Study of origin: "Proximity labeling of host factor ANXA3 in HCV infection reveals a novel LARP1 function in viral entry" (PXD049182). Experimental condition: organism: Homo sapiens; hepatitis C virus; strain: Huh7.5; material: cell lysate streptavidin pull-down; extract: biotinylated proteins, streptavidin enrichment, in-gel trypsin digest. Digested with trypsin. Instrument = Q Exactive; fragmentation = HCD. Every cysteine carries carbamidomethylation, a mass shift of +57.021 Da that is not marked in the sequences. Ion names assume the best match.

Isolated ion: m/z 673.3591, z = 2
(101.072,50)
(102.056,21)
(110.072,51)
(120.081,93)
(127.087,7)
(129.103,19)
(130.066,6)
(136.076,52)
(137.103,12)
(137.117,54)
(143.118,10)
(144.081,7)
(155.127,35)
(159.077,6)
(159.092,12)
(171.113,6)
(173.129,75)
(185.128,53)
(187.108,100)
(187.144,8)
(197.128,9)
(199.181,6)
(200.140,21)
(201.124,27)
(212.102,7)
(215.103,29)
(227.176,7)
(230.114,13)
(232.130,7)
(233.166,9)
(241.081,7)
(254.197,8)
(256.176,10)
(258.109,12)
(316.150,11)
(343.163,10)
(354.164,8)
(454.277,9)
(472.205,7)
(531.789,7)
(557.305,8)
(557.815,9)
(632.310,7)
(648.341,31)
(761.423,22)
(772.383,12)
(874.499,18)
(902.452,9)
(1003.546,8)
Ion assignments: 187.108 [a2], 137.117 [y1-H2O], 136.076 [immonium Y], 101.072 [immonium Q], 155.127 [y1], 648.341 [y5], 215.103 [b2], 761.423 [y6], 102.056 [immonium E], 874.499 [y7], 343.163 [b3], 256.176 [y2], 1003.546 [y8], 557.305 [y9-H2O++], 472.205 [b4]
First choice: DVQELLTQYTK[Label:13C(6)15N(2)]
Confidence: 99%
Modified residues: a heavy SILAC label on K11; Formula: C53[13C]6H96N12[15N]2O21; Monoisotopic mass: 1344.7016 Da; Intensity explained: 44%; Backbone bonds with an ion: 7 of 10; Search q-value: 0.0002; Source protein: Signal recognition particle subunit SRP54 (SRP54, P61011); Position in protein: 416-426; Neutral mass: 1344.704 Da; Stretches of unproven order: D1-V2, T7-Y9